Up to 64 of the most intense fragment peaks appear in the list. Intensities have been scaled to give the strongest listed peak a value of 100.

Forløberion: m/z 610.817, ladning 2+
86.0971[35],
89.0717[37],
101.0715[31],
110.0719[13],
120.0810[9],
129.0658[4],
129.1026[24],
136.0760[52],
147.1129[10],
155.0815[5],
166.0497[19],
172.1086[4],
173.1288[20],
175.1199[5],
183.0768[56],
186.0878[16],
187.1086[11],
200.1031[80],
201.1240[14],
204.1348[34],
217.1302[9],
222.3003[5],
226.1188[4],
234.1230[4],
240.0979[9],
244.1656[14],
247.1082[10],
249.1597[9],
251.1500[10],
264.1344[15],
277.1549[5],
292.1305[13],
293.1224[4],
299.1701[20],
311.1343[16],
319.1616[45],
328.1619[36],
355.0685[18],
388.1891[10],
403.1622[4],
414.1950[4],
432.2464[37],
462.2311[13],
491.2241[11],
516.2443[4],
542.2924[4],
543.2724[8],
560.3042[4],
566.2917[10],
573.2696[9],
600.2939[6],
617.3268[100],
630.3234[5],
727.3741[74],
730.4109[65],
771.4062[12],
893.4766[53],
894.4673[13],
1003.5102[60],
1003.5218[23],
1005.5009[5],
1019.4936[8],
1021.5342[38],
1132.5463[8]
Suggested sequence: AQQYIGQLD(+57.02)K [60%]; or AQQYIGQLDK(+57.02) [10%]
The site of the modification is ambiguous.
Measured neutral mass: 1219.619 Da
Ions assigned under the best match: [(86.0971, "imm(L/I)"), (101.0715, "imm(Q)"), (129.1026, "y1-H2O+"), (136.0760, "imm(Y)"), (147.1129, "y1+"), (172.1086, "a2+"), (183.0768, "b2-NH3+"), (186.0878, "GQ internal"), (200.1031, "b2+"), (249.1597, "YI-CO internal"), (264.1344, "QY-CO internal"), (277.1549, "YI internal"), (292.1305, "QY internal"), (299.1701, "IGQ internal"), (311.1343, "b3-NH3+"), (319.1616, "y2+"), (328.1619, "b3+"), (432.2464, "y3+"), (491.2241, "b4+"), (542.2924, "y4-H2O+"), (543.2724, "y4-NH3+"), (560.3042, "y4+"), (566.2917, "y9-H2O++"), (600.2939, "y5-NH3+"), (617.3268, "y5+"), (730.4109, "y6+"), (893.4766, "y7+"), (1003.5218, "y8-H2O+"), (1021.5342, "y8+")]

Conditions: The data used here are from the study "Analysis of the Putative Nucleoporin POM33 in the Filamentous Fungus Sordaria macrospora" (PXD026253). Sample from Sordaria macrospora. Mycelium grown 3 d in liquid BMM; anti-TagRFP-T immunoprecipitation on Protein G Dynabeads; SDS-PAGE, lanes cut into 4 pieces, tryptic in-gel digestion, C18 StageTips; nanoLC C18 94 min gradient, Q Exactive HF, top10 HCD DDA; MaxQuant LFQ. The sample: material: mycelium; medium: biomalt maize medium (BMM), liquid; time: 3 days growth; extract: anti-TagRFP-T pulldown, in-gel tryptic digest. The protease used was trypsin. Recorded on Q Exactive HF. Note that fragments of known charge are reported as if singly charged.